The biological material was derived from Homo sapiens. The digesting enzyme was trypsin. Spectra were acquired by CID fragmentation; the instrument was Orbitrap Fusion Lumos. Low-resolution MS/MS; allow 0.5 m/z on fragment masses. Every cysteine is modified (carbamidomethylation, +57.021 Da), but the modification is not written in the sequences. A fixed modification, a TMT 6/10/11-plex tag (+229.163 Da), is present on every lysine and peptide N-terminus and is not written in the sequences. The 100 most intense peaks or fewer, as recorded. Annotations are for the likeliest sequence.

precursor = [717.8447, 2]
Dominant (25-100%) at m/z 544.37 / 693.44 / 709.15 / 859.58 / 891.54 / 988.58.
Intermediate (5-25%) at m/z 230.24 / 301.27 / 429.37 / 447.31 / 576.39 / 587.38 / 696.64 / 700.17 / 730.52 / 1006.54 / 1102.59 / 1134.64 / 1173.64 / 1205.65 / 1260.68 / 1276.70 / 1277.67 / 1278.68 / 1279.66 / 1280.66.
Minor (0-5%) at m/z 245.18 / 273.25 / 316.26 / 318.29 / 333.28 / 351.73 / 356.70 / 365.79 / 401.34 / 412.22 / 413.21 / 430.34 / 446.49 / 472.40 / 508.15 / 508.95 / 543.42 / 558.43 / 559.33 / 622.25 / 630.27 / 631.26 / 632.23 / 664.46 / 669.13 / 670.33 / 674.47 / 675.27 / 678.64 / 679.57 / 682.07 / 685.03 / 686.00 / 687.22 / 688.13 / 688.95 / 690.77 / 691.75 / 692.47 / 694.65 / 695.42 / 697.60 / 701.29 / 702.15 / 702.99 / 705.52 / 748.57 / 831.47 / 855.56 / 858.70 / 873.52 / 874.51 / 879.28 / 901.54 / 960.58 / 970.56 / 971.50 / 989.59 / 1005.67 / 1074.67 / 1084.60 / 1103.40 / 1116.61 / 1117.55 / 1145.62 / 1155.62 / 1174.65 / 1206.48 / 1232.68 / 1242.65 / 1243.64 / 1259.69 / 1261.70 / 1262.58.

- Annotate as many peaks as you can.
  891.54 is y7, 544.37 is b3, 859.58 is b5, 988.58 is b6, 709.15 is p-H2O++, 447.31 is y4, 576.39 is y5, 1134.64 is y9, 429.37 is b2, 1260.68 is b9, 730.52 is b4, 1006.54 is y8, 1173.64 is b8, 1102.59 is b7, 301.27 is b1, 705.52 is y6, 1117.55 is y9-NH3, 960.58 is a6, 874.51 is y7-NH3, 831.47 is a5, 273.25 is a1, 1242.65 is b9-H2O, 446.49 is y7++, 873.52 is y7-H2O, 1261.70 is b9 M+1, 1103.40 is b7 M+1, 1174.65 is b8 M+1

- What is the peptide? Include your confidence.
  - AQDWEENASR (0.99)